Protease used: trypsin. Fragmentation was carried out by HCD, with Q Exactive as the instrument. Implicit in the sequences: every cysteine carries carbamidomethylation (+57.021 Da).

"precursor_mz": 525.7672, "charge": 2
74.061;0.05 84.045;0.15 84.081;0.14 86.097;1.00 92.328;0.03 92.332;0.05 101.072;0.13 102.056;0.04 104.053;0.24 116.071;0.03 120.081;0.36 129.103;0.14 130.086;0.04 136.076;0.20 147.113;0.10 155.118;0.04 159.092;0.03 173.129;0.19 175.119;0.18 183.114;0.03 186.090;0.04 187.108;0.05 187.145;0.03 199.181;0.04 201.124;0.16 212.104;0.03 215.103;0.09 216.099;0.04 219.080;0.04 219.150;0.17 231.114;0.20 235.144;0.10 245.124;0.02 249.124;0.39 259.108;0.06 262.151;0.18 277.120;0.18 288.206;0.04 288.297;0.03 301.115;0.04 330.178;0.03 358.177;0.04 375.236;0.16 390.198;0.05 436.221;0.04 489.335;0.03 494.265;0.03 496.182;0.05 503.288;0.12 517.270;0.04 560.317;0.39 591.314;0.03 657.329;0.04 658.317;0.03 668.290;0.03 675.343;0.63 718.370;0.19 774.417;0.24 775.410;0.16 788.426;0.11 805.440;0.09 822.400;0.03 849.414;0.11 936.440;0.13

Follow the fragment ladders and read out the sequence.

In neutral form, the 2+ precursor at m/z 525.7672 has a mass of 1049.520 Da.

y ions read from the C-terminal end; the starting point is water plus a proton (19.018):
y1 175.119: +156.101 = R
y2 262.151: +87.032 = S
y3 375.236: +113.085 = L/I
y4 503.288: +128.052 = Q
y5 560.317: +57.029 = G
y6 675.343: +115.026 = D
y7 774.417: +99.074 = V
Remainder from the last y ion to MH+: 276.11 = a mass that would fit E + F

Reading, N- to C-terminus: <gap 276.11>VDGQLSR (unresolved stretches are given as masses). L = Leu or Ile.

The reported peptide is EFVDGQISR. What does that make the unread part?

EF weighs 276.111, for the gap of 276.11.
Whole peptide: calculated 1049.514 Da, measured 1049.520.

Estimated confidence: 99%
Assignments:
84.045	E-18 immonium
86.097	L/I immonium
101.072	Q immonium
102.056	a1
120.081	F immonium
173.129	internal IS-28
175.119	y1
183.114	internal IS-18
187.108	internal VD-28
201.124	internal IS
215.103	internal VD
245.124	y2-17
249.124	a2
259.108	b2-18
262.151	y2
277.120	b2
301.115	internal DGQ
358.177	b3-18
375.236	y3
503.288	y4
560.317	y5
657.329	y6-18
658.317	y6-17
675.343	y6
774.417	y7